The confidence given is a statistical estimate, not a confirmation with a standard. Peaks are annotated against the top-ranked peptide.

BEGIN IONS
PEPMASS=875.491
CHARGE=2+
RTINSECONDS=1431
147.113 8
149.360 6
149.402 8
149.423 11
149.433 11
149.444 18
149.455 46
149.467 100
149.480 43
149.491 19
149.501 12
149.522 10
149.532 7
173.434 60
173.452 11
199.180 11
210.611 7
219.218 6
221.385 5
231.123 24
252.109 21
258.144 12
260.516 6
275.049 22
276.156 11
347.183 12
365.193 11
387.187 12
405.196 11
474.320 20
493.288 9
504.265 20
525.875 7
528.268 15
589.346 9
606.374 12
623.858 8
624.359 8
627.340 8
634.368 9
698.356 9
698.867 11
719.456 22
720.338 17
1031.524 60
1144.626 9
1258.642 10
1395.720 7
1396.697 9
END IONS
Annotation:
y1+ +K: 147.113
y2+ +E: 276.156
y3+ +E: 405.196
y4+ +V: 504.265
y6+ +TD: 720.338
y9+ +PTI: 1031.524
y10+ +I: 1144.626
y11+ +N: 1258.642
y12+ +H: 1395.720
y12++: 698.356
b5+: 606.374
b6+ +I: 719.456
b11++: 623.858
y2-H2O+: 258.144
y3-H2O+: 387.187
b4-H2O+: 474.320
b5-NH3+: 589.346
a2+: 199.180
int. HNI: 365.193
int. IKHN: 493.288
int. PTITD: 528.268
b11++ 13C: 624.359
Top candidate: LIKHNIPTITDVEEK
Certainty: confident
Molecular formula: C78H132N20O25; Monoisotopic mass: 1748.9672 Da; Share of listed intensity explained: 38%; Bond coverage: 9 of 14; Organism: Clostridioides difficile; Precursor neutral mass: 1748.967 Da; Order taken from the database: L1-K3, P7-I9, T10-D11

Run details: Taxon: Clostridioides difficile 630. The sample: strain: 630; material: cell lysate; extract: RNA-bait pull-down eluate (streptavidin beads). Protease used: trypsin. Run on Orbitrap Fusion, fragmented with HCD.